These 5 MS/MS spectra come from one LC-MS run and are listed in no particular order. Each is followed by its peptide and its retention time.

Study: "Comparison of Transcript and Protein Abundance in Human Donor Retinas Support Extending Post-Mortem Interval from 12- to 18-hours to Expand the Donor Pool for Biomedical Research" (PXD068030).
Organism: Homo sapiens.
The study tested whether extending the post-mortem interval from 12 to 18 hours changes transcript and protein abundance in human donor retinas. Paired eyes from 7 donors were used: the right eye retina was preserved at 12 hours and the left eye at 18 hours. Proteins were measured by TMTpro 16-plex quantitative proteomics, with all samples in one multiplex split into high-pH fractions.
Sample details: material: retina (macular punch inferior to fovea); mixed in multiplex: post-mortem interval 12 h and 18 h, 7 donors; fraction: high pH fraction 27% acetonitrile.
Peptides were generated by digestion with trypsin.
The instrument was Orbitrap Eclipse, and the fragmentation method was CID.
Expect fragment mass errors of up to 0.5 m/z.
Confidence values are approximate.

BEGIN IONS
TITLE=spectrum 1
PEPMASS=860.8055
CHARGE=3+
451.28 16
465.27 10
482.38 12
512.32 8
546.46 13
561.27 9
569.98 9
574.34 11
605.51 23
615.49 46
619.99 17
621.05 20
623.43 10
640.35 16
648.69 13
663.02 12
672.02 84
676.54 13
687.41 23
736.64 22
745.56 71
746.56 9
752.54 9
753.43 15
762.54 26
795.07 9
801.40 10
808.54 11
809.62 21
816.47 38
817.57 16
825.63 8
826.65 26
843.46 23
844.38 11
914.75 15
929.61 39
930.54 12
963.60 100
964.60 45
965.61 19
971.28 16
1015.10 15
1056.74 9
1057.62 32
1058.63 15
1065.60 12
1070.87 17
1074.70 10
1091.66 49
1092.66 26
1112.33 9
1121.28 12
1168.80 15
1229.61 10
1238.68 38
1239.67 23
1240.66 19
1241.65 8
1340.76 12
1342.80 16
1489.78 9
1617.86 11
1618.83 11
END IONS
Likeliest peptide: (+304.21)-EGPVEIQDGLFQPLLQATLAH
Conf.: firm, 99%
Other possibilities: -
Peak identities: [(963.60, "y9"), (672.02, "b10^2+"), (745.56, "b11^2+"), (1091.66, "y10"), (615.49, "b9^2+"), (964.60, "y9 iso1"), (929.61, "b6"), (1238.68, "y11"), (816.47, "b5"), (1057.62, "b7"), (826.65, "y15^2+"), (762.54, "y14^2+"), (1092.66, "y10 iso1"), (1239.67, "y11 iso1"), (687.41, "b4"), (736.64, "b11-H2O^2+"), (809.62, "b12^2+"), (1070.87, "b17^2+"), (619.99, "y11^2+"), (1342.80, "b10"), (640.35, "y6"), (817.57, "b5 iso1"), (971.28, "b15^2+"), (1168.80, "b19-H2O^2+"), (753.43, "y7"), (914.75, "b14^2+"), (1058.63, "b7 iso1"), (546.46, "y10^2+"), (676.54, "y12^2+"), (1121.28, "b18^2+"), (930.54, "b6 iso1"), (663.02, "b10-H2O^2+"), (482.38, "y9^2+"), (1618.83, "b12 iso1"), (1617.86, "b12"), (1229.61, "b9"), (1112.33, "b18-H2O^2+"), (1489.78, "b11"), (512.32, "y5")]
Recorded at 102.2 min

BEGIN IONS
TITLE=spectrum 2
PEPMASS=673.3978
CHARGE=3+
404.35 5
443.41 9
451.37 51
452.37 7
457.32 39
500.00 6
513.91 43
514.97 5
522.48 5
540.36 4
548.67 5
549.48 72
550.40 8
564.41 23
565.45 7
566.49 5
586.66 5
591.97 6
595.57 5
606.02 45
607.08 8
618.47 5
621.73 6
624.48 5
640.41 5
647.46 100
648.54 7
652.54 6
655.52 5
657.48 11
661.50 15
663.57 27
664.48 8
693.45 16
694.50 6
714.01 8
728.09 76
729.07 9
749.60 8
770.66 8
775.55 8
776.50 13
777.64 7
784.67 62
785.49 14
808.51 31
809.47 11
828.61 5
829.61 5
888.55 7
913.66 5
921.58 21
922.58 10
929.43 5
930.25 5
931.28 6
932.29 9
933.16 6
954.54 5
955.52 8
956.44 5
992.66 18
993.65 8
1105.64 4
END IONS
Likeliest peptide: (+304.21)-SVGIDHLALDEIK(+304.21)
Conf.: firm, 99%
Other possibilities: -
Peak identities: [(728.09, "b11^2+"), (549.48, "b8^2+"), (784.67, "b12^2+"), (451.37, "y1"), (606.02, "b9^2+"), (513.91, "b7^2+"), (457.32, "b6^2+"), (808.51, "y4"), (663.57, "b10^2+"), (564.41, "y2"), (921.58, "y5"), (992.66, "y6"), (693.45, "y3"), (661.50, "b4"), (776.50, "b5"), (809.47, "y4 iso1"), (922.58, "y5 iso1"), (993.65, "y6 iso1"), (565.45, "y2 iso1"), (452.37, "y1 iso1"), (777.64, "b5 iso1"), (694.50, "y3 iso1"), (913.66, "b6"), (1105.64, "y7")]
Recorded at 65.6 min

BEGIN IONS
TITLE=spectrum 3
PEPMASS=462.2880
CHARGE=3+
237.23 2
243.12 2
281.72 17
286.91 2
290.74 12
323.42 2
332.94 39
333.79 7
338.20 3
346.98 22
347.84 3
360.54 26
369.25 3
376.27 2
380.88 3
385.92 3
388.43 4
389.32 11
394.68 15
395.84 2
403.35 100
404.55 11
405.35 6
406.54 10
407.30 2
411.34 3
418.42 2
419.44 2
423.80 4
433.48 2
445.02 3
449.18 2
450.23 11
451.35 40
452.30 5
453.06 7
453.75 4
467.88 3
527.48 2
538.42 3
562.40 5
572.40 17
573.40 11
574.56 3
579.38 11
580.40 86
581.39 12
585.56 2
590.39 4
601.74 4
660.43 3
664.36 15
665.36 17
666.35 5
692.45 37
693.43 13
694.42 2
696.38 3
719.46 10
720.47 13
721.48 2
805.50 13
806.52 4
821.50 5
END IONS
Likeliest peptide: VHLTQLLEK(+304.21)
Conf.: good, 95%
Other possibilities: -
Peak identities: [(403.35, "b7^2+"), (580.40, "y2"), (451.35, "y1 or b4"), (692.45, "b6"), (346.98, "b6^2+"), (693.43, "y3"), (805.50, "b7"), (581.39, "y2 iso1"), (579.38, "b5"), (237.23, "b2"), (694.42, "y3 iso1")]
Recorded at 50.9 min

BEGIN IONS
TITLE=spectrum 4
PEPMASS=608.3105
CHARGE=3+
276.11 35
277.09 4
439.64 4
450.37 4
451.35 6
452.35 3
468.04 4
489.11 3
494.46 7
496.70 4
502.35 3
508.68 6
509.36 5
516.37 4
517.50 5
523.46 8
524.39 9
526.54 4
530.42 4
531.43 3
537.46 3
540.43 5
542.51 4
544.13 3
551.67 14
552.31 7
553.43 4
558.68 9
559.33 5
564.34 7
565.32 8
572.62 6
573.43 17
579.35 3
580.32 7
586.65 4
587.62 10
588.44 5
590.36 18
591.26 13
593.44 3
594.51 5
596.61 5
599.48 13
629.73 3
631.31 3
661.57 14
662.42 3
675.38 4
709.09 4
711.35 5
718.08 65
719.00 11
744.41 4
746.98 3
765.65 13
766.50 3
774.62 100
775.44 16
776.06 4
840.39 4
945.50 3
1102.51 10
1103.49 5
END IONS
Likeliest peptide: (+304.21)-VWQC(+57.02)GGSLEIIPC(+57.02)
Conf.: firm, 99%
Other possibilities: -
Peak identities: [(774.62, "b11^2+"), (718.08, "b10^2+"), (276.11, "y2"), (590.36, "b2"), (661.57, "b9^2+"), (765.65, "b11-H2O^2+"), (744.41, "y6"), (502.35, "y4"), (631.31, "y5"), (945.50, "y9")]
Recorded at 89.7 min

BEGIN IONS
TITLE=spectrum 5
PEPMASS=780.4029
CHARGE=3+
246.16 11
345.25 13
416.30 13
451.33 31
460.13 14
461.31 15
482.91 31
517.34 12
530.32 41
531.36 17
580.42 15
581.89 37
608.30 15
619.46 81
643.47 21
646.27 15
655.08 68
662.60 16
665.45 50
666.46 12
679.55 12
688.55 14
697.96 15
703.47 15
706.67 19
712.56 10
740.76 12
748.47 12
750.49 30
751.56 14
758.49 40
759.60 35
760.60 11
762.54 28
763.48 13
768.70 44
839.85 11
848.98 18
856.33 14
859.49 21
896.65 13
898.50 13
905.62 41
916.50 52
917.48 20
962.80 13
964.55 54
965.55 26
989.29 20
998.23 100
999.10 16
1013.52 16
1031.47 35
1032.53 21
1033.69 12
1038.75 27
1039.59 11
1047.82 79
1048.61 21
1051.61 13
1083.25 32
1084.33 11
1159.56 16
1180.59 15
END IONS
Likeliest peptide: (+304.21)-GVFGIWSEGADGTDINAVAR
Conf.: firm, 99%
Other possibilities: -
Peak identities: [(998.23, "b17^2+"), (1047.82, "b18^2+"), (655.08, "b10^2+"), (964.55, "b6"), (916.50, "y9"), (665.45, "b4"), (905.62, "b15^2+"), (530.32, "y5"), (758.49, "y7"), (1031.47, "y10"), (1083.25, "b19^2+"), (1038.75, "b18-H2O^2+"), (965.55, "b6 iso1"), (643.47, "y6"), (1032.53, "y10 iso1"), (859.49, "y8"), (917.48, "y9 iso1"), (848.98, "b14^2+"), (531.36, "y5 iso1"), (1013.52, "y10-H2O"), (1159.56, "y12"), (1180.59, "b8"), (608.30, "b3"), (461.31, "b2"), (703.47, "b11-H2O^2+"), (580.42, "a3 or y12^2+"), (688.55, "y14^2+"), (962.80, "b16^2+"), (416.30, "y4"), (345.25, "y3"), (898.50, "y9-H2O"), (1051.61, "b7"), (896.65, "b15-H2O^2+"), (666.46, "b4 iso1"), (246.16, "y2"), (712.56, "b11^2+")]
Recorded at 83.1 min